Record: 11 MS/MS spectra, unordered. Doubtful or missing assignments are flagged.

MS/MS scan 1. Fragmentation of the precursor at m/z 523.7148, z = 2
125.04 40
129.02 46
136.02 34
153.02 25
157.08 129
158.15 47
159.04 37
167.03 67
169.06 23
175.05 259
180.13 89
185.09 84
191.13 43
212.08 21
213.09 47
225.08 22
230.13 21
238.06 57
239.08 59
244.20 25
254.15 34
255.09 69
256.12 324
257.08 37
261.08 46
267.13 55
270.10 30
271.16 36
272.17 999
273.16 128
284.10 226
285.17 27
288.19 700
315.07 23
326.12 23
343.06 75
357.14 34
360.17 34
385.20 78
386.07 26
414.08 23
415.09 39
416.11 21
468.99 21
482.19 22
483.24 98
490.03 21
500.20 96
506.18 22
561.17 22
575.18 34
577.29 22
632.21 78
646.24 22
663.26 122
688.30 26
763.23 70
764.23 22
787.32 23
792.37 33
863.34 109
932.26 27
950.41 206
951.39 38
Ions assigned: imm. Y 136.02, y1-H2O 157.08, y1 175.05, b2-H3PO4 185.09, y2-H2O 254.15, y2 272.17, y3 385.20, y3 M+1 386.07, y4-H2O 482.19, y4-NH3 483.24, y4 500.20, y5-NH3 646.24, y5 663.26
Proposed sequence: DS(ph)TYDLPR
ID confidence: strong
Lower-ranked matches: DST(ph)YDLPR - very weak
The peaks do not settle the modification site.
Formula: C41H64N11O19P
Explained intensity: 37%

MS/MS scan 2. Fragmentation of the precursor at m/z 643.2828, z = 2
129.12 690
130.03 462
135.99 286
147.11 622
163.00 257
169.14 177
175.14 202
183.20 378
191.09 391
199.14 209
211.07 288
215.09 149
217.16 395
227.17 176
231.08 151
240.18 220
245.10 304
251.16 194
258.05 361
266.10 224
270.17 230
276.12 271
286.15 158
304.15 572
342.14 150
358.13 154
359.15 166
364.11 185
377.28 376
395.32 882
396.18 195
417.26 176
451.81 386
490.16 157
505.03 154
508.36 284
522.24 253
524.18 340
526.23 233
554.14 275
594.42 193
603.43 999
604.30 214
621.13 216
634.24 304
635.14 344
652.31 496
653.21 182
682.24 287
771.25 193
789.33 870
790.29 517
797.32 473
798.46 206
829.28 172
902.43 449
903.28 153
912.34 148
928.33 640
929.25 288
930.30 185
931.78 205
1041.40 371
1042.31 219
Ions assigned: y1-H2O 129.12, y1 147.11, y2 276.12, b3-H3PO4 286.15, y3-H2O 359.15, y3 377.28, y6^2 395.32, y7^2 451.81, y8^2 508.36, y4 524.18, prec-H3PO4^2 594.42, y5 652.31, y5 M+1 653.21, y6 789.33, y6 M+1 790.29, y7 902.43, y7 M+1 903.28, b8-H3PO4 912.34, b9-H3PO4 1041.40, b9-H3PO4 M+1 1042.31
Proposed sequence: S(ph)CLLHQFTEK
ID confidence: very strong
Formula: C53H85N14O19PS
Explained intensity: 39%

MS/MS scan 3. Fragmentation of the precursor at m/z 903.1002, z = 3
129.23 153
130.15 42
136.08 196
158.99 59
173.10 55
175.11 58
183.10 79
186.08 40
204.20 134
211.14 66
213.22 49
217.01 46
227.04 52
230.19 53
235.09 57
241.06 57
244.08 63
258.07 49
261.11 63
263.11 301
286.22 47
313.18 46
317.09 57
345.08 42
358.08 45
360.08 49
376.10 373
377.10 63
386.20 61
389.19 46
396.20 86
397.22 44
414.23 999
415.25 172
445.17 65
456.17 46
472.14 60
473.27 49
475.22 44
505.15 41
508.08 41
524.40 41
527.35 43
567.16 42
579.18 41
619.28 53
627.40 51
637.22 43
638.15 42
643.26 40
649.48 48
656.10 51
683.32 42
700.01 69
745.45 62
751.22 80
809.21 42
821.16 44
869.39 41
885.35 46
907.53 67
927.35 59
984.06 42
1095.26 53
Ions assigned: nothing assigned
Proposed sequence: unassigned

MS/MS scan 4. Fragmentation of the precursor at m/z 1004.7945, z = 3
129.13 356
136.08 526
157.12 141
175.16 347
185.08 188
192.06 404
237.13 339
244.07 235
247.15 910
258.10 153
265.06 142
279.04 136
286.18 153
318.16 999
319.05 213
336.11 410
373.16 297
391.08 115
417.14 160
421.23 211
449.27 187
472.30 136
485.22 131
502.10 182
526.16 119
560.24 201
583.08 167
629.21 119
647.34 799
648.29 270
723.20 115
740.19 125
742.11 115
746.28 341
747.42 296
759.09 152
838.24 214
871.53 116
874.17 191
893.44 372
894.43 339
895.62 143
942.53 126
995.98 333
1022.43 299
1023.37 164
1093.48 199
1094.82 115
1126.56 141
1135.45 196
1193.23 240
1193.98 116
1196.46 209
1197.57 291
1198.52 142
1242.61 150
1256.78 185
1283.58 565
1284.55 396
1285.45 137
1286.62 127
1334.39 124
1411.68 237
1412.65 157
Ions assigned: nothing assigned
Proposed sequence: no reliable match

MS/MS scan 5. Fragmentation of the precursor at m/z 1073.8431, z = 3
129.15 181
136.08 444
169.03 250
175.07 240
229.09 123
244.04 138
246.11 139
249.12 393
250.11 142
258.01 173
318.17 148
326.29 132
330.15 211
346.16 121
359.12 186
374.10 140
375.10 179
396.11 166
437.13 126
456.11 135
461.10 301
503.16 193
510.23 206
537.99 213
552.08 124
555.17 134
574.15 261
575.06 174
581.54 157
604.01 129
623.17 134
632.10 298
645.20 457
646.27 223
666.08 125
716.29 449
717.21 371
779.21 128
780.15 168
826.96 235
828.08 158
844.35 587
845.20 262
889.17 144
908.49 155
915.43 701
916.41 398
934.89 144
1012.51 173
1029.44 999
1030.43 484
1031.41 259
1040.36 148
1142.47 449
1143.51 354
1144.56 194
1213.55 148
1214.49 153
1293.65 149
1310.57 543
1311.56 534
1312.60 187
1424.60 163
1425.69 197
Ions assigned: nothing assigned
Proposed sequence: unknown

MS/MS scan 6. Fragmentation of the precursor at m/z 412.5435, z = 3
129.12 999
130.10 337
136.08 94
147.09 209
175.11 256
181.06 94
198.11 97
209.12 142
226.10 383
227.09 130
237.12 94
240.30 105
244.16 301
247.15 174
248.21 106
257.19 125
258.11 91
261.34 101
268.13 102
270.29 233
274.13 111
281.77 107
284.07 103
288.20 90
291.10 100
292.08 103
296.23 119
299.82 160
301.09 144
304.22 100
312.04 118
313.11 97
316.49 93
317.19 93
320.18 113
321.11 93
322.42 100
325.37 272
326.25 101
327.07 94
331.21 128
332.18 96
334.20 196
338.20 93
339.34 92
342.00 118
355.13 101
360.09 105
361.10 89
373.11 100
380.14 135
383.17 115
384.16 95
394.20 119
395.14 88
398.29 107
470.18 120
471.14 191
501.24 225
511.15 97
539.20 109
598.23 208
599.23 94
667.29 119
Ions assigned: y1-H2O 129.12, y1 147.09, y2-H2O 226.10, y2 244.16, y5^2 299.82, y6^2 or y3-NH3 383.17, b4 471.14, y4 501.24, y5 598.23, y5 M+1 599.23
Proposed sequence: (ac)-GDKKS(ph)PTRPK
ID confidence: very strong
Formula: C49H87N16O19P
Explained intensity: 31%

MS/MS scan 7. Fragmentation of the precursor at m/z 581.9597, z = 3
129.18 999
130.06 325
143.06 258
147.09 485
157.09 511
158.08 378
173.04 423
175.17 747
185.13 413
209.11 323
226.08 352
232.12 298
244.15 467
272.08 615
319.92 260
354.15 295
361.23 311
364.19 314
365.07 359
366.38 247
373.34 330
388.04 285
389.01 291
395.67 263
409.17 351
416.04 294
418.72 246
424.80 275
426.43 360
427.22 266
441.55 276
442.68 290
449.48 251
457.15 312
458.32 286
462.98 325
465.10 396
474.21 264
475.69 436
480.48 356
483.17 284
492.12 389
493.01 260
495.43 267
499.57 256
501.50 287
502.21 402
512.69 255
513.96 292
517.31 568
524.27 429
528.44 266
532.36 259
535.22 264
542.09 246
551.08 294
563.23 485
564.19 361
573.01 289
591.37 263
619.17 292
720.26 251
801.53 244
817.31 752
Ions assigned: y1 147.09, b3^2 173.04, b4 416.04, y7^2 457.15, y4 502.21, y8^2 or a5 535.22, b5 563.23, b10-H3PO4^2 573.01, y9^2 591.37
Proposed sequence: KESAFLRS(ph)ENLELK
ID confidence: moderate
Lower-ranked matches: KES(ph)AFLRSENLELK - very weak
The peaks do not settle the modification site.

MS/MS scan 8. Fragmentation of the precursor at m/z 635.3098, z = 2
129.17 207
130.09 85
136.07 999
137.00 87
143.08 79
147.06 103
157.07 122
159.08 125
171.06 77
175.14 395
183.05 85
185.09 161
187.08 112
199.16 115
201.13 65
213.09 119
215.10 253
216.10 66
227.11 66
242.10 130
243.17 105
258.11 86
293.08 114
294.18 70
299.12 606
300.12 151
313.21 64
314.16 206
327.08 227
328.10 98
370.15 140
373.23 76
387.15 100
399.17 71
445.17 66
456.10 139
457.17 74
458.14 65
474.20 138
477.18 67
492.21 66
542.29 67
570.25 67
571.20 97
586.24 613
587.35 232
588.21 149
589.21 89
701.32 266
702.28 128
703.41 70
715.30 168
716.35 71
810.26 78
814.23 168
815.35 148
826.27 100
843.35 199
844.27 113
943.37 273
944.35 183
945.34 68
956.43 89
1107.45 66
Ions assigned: nothing assigned
Proposed sequence: unassigned

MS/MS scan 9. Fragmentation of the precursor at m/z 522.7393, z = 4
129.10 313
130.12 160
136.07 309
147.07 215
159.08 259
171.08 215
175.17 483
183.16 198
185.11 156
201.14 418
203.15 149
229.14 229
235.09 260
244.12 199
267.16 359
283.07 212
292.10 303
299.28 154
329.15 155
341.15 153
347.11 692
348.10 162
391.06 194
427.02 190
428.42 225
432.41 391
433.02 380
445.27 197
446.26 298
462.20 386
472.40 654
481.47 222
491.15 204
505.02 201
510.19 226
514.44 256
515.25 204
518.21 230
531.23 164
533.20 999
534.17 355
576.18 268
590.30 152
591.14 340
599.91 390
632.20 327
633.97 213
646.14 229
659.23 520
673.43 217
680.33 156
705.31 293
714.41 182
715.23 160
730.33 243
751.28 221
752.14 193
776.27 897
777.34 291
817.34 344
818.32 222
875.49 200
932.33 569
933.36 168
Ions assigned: nothing assigned
Proposed sequence: unassigned

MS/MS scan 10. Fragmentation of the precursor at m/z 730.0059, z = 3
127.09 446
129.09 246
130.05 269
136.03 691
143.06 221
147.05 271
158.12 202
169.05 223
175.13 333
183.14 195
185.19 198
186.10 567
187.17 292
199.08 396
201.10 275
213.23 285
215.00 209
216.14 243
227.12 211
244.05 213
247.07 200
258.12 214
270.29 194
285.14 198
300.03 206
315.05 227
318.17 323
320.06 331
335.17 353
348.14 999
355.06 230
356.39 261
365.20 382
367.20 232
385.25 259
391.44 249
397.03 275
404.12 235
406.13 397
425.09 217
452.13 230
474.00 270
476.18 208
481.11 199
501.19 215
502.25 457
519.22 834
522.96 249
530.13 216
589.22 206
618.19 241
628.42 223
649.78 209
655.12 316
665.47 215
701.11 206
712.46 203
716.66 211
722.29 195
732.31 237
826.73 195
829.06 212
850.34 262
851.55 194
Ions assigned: nothing assigned
Proposed sequence: unassigned

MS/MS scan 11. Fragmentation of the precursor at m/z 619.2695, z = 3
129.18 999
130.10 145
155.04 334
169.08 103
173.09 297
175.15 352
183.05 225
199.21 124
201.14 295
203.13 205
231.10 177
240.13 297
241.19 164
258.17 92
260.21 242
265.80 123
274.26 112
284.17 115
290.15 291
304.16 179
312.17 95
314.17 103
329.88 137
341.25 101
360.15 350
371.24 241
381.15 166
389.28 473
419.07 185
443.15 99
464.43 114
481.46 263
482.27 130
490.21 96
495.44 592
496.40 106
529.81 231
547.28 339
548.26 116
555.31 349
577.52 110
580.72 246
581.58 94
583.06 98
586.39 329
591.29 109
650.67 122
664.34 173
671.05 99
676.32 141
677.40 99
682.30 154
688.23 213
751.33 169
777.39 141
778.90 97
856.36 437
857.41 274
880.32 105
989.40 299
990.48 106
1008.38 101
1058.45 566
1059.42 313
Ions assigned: a2 173.09, y1 175.15, b2-H2O 183.05, b2 201.14, y4^2 274.26, y2 290.15, b3-H2O 312.17, y6^2 389.28, y3 419.07, y8-H3PO4^2 481.46, y4 547.28, y4 M+1 548.26, y5 676.32, y6 777.39, y9-H3PO4 1058.45
Proposed sequence: EAEEKLPS(ph)DTEKEDR
ID confidence: strong
Formula: C72H119N20O35P
Explained intensity: 28%

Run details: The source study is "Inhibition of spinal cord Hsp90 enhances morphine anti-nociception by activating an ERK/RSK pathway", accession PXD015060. Taxonomy: Mus musculus. Spinal cord lysates (100 µg) separated by 10% SDS-PAGE, Coomassie stained, each lane cut into six slices, in-gel trypsin digestion, C18 desalting; LC-MS/MS on Orbitrap Fusion Lumos. Spectra were acquired on Orbitrap Fusion Lumos. MS2 resolution: low (0.5 m/z tolerance).